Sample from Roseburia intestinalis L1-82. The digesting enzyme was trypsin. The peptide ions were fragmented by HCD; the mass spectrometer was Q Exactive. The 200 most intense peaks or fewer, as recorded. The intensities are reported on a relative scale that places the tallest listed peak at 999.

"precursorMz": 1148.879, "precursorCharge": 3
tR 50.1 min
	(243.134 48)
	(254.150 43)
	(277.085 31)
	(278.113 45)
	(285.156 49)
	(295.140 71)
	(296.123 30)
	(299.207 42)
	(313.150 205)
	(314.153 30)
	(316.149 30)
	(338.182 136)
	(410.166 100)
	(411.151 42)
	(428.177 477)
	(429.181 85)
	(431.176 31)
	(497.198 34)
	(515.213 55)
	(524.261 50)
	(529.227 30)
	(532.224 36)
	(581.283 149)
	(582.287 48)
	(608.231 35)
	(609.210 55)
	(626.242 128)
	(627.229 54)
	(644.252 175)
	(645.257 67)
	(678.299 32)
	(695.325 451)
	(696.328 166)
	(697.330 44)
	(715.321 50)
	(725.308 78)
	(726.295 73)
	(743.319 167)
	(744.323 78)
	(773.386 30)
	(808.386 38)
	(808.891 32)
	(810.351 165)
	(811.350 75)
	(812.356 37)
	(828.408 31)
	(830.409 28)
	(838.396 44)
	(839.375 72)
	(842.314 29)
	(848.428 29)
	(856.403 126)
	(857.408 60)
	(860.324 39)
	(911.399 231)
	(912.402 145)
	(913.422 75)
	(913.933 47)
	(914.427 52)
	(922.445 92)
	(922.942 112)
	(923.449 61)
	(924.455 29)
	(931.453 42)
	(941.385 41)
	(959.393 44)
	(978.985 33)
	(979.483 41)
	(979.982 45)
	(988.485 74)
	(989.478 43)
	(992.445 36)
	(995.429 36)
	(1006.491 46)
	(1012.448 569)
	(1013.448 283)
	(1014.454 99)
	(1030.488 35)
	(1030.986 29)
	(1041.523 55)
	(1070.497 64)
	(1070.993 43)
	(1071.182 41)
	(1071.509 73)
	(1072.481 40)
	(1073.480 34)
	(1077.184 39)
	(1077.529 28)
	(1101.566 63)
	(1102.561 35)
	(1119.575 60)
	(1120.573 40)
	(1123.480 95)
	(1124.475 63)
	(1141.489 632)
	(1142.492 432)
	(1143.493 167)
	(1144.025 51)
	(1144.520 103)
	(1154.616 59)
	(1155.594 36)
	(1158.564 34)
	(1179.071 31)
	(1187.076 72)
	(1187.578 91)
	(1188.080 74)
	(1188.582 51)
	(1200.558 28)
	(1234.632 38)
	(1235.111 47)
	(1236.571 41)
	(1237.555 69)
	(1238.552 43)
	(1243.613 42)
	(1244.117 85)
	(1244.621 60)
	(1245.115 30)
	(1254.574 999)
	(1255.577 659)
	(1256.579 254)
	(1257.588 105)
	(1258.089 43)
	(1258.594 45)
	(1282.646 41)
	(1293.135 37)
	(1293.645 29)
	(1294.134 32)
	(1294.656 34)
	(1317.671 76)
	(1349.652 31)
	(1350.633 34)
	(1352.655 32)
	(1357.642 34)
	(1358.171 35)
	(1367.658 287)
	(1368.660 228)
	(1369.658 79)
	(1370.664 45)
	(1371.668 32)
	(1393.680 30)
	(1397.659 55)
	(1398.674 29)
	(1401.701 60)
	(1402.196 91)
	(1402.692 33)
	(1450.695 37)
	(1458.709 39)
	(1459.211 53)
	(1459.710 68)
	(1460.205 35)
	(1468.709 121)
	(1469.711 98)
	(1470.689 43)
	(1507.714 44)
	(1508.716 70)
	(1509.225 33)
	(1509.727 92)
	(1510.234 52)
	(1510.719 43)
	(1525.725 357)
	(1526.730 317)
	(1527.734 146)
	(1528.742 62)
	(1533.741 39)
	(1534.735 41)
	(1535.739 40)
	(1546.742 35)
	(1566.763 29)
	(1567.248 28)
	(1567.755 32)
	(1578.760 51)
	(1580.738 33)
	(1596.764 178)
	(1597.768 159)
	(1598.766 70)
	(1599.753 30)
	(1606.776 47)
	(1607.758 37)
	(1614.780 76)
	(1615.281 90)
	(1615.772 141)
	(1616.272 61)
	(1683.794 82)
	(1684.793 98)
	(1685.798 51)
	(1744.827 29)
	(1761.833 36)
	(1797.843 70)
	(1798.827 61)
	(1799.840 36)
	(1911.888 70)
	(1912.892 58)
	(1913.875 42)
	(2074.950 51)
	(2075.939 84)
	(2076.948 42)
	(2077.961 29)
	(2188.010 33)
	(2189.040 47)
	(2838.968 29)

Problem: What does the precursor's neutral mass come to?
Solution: 3443.615 Da, calculated as (m/z − 1.00728) × 3.

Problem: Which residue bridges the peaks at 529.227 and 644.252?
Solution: Here the gap is 115.025, a match for aspartate (D) with its residue mass of 115.027.

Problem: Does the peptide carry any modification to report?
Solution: None.

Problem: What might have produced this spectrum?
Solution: SEPNTDSEVLGKLYNNSAGTILETTDNGWYR
Estimated confidence: confident, 99%

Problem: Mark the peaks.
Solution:
243.13	int. LE
278.11	int. YN
295.14	int. PNT-H2O
296.12	b3-H2O
299.21	int. LGK
313.15	int. PNT
314.15	int. PNT 13C
316.15	int. SEV
338.18	y2
410.17	b4-H2O
411.15	b4-NH3
428.18	b4
429.18	b4 13C
431.18	int. DSEV
515.21	int. PNTDS
524.26	y3
529.23	b5
581.28	y4
582.29	y4 13C
626.24	b6-H2O
627.23	b6-NH3
644.25	b6
645.26	b6 13C
678.30	y5-NH3
695.33	y5
696.33	y5 13C
697.33	y5 13C2
810.35	y6
811.35	y6 13C
812.36	y6 13C2
842.31	b8-H2O
860.32	b8
911.40	y7
912.40	y7 13C
941.39	b9-H2O
959.39	b9
995.43	y8-NH3
1012.45	y8
1013.45	y8 13C
1014.45	y8 13C2
1030.49	b20-H2O++
1030.99	b20-H2O++ 13C
1072.48	b10
1073.48	b10 13C
1123.48	y9-H2O
1124.48	y9-H2O 13C
1141.49	y9
1142.49	y9 13C
1143.49	y9 13C2
1158.56	y20++
1187.08	y21++
1187.58	y21++ 13C
1188.08	y21++ 13C2
1188.58	y21++ 13C3
1235.11	y22-NH3++
1236.57	y10-H2O
1237.56	y10-NH3
1238.55	y10-NH3 13C
1243.61	y22++
1244.12	y22++ 13C
1244.62	y22++ 13C2
1245.12	y22++ 13C3
1254.57	y10
1255.58	y10 13C
1256.58	y10 13C2
1257.59	y10 13C3
1349.65	y11-H2O
1350.63	y11-NH3
1367.66	y11
1368.66	y11 13C
1369.66	y11 13C2
1370.66	y11 13C3
1450.70	y12-H2O
1458.71	y26++
1459.21	y26++ 13C
1459.71	y26++ 13C2
1460.21	y26++ 13C3
1468.71	y12
1469.71	y12 13C
1507.71	y13-H2O
1508.72	y13-H2O 13C
1509.73	y13-H2O 13C2
1510.72	y13-H2O 13C3
1525.73	y13
1526.73	y13 13C
1527.73	y13 13C2
1528.74	y13 13C3
1533.74	b14
1534.74	b14 13C
1535.74	b14 13C2
1578.76	y14-H2O
1596.76	y14
1597.77	y14 13C
1598.77	y14 13C2
1614.78	y29++
1615.28	y29++ 13C
1615.77	y29++ 13C2
1616.27	y29++ 13C3
1683.79	y15
1684.79	y15 13C
1685.80	y15 13C2
1761.83	b16
1797.84	y16
1911.89	y17
1912.89	y17 13C
2074.95	y18
2075.94	y18 13C
2076.95	y18 13C2
2077.96	y18 13C3
2188.01	y19

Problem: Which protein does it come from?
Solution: Gamma-DL-glutamyl hydrolase (pgdS, C7G5B1), residues 106 to 136.

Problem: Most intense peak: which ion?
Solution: m/z 1254.574 is labelled y10, which refers to the last 10 residues (LETTDNGWYR), charge 1+.

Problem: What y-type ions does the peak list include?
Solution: y2, y3, y4, y5, y6, y7, y8, y9, y10, y11, y12, y13, y14, y15, y16, y17, y18, y19, y20, y21, y22, y26 and y29.